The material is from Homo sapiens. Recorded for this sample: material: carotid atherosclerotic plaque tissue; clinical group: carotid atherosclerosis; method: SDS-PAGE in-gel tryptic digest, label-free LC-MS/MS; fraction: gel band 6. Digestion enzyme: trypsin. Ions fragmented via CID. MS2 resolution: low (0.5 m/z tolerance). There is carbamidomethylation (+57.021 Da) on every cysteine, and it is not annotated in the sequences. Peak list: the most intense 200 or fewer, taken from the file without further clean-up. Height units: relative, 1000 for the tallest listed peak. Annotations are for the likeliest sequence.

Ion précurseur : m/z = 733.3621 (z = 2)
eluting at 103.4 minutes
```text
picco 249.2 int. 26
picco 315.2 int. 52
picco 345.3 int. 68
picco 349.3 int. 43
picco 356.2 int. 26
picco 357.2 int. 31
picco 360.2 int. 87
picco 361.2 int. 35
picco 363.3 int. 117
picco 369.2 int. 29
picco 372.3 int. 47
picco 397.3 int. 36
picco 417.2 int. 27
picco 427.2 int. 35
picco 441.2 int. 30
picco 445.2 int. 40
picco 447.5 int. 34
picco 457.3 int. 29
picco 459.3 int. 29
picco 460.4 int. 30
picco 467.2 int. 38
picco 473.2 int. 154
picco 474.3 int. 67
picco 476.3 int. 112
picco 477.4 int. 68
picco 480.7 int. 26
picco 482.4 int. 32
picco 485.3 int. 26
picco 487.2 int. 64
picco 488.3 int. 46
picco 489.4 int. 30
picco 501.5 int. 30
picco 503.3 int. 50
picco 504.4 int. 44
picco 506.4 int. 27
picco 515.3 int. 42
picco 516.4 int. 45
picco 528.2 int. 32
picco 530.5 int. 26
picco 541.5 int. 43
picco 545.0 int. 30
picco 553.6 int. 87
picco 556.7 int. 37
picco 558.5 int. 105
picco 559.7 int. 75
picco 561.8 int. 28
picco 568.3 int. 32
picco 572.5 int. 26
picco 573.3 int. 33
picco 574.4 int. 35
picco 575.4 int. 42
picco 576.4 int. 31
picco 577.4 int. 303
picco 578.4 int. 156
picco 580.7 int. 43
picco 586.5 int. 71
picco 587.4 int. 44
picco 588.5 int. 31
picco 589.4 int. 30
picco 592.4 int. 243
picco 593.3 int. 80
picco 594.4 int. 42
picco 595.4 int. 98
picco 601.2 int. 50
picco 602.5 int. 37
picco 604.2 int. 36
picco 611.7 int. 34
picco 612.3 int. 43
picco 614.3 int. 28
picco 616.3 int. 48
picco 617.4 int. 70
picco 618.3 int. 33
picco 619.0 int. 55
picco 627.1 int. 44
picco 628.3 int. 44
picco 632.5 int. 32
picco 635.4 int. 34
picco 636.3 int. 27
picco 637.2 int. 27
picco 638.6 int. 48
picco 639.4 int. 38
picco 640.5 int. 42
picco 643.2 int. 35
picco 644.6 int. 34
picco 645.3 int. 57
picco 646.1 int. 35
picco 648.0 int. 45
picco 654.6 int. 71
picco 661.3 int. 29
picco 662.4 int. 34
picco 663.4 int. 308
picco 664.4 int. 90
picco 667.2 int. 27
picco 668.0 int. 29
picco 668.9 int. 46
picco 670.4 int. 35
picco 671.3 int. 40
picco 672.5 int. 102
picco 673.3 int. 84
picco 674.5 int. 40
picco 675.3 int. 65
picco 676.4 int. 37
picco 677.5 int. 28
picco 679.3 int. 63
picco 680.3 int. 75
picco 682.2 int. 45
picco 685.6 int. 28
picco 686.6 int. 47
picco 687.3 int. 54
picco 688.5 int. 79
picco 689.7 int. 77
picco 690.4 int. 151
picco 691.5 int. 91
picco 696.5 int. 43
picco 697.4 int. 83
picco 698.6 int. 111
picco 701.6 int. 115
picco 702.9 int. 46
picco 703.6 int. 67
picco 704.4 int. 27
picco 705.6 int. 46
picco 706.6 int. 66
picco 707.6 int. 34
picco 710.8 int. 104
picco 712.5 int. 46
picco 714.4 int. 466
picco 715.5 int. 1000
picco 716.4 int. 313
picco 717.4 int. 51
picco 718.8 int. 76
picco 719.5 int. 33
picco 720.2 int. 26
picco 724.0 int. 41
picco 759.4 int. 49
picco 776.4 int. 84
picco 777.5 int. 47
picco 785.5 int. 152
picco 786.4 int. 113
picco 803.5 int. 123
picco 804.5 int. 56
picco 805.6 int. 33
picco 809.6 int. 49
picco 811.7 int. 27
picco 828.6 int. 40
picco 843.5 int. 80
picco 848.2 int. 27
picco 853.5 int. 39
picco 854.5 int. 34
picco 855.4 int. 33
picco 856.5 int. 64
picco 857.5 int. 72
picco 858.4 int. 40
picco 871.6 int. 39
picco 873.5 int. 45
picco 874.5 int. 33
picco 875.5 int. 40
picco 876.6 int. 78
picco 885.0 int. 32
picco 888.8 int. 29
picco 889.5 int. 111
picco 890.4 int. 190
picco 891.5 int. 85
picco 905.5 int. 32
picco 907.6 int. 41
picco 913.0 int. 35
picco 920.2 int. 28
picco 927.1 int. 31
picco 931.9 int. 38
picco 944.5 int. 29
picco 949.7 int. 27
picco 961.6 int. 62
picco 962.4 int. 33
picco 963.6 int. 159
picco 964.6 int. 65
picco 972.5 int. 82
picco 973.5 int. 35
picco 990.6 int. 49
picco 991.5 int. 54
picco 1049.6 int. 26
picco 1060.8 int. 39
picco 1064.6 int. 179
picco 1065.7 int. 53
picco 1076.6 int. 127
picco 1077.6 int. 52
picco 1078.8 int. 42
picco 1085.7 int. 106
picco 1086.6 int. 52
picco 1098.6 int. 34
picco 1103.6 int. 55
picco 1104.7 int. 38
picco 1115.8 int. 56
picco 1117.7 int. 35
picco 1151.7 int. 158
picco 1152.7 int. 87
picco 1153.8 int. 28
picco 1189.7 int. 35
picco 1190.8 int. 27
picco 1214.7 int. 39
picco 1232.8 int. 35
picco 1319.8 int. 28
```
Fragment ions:
- 363.3: y3 +ESK
- 476.3: y4 +I
- 577.4: y5 +T
- 690.4: y6 +L
- 803.5: y7 +I
- 963.6: y8 +C
- 1064.6: y9 +T
- 1151.7: y10 +S
- 315.2: b4
- 503.3: b6 +ST
- 663.4: b7 +C
- 776.4: b8 +I
- 889.5: b9 +L
- 990.6: b10 +T
- 1103.6: b11 +I
- 1319.8: b13 +ES
- 672.5: y6-H2O
- 785.5: y7-H2O
- 485.3: b6-H2O
- 972.5: b10-H2O
- 1085.7: b11-H2O
- 578.4: y5 iso1
- 664.4: b7 iso1
- 777.5: b8 iso1
- 804.5: y7 iso1
- 964.6: y8 iso1
- 973.5: b10-H2O iso1
- 1065.7: y9 iso1
- 1086.6: b11-H2O iso1
- 1104.7: b11 iso1
- 1152.7: y10 iso1
Candidate: (fo)-GSAASTCILTIESK
Match probability: 0.60
Other possibilities: GS(fo)AASTCILTIESK 0.25
These differ only in where the modification sits.
Species: Homo sapiens